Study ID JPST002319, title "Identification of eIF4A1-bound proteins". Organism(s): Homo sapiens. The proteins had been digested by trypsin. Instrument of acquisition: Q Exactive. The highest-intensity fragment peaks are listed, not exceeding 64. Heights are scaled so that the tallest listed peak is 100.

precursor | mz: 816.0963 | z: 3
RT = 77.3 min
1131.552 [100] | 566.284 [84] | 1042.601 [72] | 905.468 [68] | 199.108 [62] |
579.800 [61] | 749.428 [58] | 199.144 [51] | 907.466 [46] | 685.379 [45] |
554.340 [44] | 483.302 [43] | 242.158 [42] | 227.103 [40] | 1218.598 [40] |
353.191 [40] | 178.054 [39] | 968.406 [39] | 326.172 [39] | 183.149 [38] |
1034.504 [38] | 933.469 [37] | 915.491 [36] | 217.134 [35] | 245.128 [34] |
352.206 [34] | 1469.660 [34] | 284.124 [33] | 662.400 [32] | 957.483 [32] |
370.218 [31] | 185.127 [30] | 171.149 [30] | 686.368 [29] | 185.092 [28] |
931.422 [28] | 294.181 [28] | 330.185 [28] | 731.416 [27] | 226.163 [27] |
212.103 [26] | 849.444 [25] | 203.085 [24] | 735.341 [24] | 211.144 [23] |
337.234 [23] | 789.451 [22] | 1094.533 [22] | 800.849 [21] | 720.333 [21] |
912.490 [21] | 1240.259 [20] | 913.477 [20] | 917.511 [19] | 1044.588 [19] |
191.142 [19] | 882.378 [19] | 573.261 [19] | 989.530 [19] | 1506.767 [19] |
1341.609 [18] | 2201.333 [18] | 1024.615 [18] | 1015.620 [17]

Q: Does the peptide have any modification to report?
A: Yes. Reportable: a heavy SILAC label on K1 and a heavy SILAC label on K22.

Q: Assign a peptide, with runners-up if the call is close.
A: K[Label:13C(6)15N(2)]VTPIDSPPVWSPEGYMALQSK[Label:13C(6)15N(2)], probability 99%

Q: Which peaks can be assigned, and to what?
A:
  242.158 y2
  284.124 int PEG
  294.181 int PPV
  326.172 int PID
  337.234 b3
  352.206 y3-H2O
  353.191 y3-NH3
  370.218 y3
  483.302 y4
  554.340 y5
  566.284 y10^2
  662.400 b6
  685.379 y6
  731.416 b7-H2O
  749.428 b7
  905.468 y8
  1034.504 y9
  1042.601 b10
  1131.552 y10
  1218.598 y11

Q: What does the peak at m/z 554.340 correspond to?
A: The identity of the m/z 554.340 peak is y5: the last 5 residues (ALQSK), charge 1+.

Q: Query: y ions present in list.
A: y2, y3, y4, y5, y6, y8, y9, y10 and y11.

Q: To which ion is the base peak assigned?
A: Ion y10 is the peak at m/z 1131.552: the last 10 residues (PEGYMALQSK), charge 1+.